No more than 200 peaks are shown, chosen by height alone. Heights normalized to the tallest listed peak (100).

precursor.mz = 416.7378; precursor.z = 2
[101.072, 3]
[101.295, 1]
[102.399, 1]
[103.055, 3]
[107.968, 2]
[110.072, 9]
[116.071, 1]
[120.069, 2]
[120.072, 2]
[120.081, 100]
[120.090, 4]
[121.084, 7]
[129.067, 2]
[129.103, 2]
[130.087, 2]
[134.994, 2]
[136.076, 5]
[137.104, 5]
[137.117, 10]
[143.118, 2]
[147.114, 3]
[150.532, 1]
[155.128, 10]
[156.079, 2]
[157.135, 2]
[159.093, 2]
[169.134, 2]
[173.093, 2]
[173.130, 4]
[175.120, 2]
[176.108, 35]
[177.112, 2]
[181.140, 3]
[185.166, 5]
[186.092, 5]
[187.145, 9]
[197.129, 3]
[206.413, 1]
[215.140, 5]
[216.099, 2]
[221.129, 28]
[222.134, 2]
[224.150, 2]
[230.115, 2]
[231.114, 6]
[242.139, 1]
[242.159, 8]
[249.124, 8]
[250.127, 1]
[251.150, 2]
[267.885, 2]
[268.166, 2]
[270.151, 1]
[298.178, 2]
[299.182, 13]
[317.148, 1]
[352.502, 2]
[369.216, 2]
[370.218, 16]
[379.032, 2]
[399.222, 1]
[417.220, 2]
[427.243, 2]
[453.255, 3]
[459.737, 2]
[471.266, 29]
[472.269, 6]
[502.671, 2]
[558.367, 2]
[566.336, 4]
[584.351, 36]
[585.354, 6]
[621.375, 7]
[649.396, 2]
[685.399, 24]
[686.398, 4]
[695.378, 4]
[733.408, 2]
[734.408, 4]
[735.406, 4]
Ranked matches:
#1 FTITAGSK[Label:13C(6)15N(2)] [confident]
Elemental formula: C31[13C]6H61N7[15N]2O12
Intensity explained: 68%
Bond coverage: 7 of 7
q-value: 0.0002
From protein: Fatty acid-binding protein, liver (FABP1, P07148)
Position in protein: 50-57
Organism: Homo sapiens
Measured neutral mass: 831.461 Da
Order not fixed by the main ion series: none
Annotation:
| m/z | ion |
|---|---|
| 155.128 | y1 |
| 242.159 | y2 |
| 299.182 | y3 |
| 370.218 | y4 |
| 471.266 | y5 |
| 584.351 | y6 |
| 685.399 | y7 |
| 249.124 | b2 |
| 137.117 | y1-H2O |
| 224.150 | y2-H2O |
| 453.255 | y5-H2O |
| 566.336 | y6-H2O |
| 231.114 | b2-H2O |
| 221.129 | a2 |
| 101.072 | AG-CO internal |
| 129.067 | AG internal |
| 173.093 | TA internal |
| 187.145 | TI-CO internal |
| 197.129 | TI-H2O internal |
| 215.140 | TI internal |
| 216.099 | AGS internal |
| 230.115 | TAG internal |
| 317.148 | TAGS internal |
| 120.081 | immonium F |
| 121.084 | immonium F iso1 |
| 222.134 | a2 iso1 |
| 250.127 | b2 iso1 |
| 472.269 | y5 iso1 |
| 585.354 | y6 iso1 |
| 686.398 | y7 iso1 |

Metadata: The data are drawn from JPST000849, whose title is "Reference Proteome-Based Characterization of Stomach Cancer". Sample origin: Homo sapiens. Experimental condition: strain: SNU-16; material: cells; health: stomach cancer; fraction: fraction 6. Digestion protease: trypsin. MS2 spectra: HCD, acquired on Q Exactive.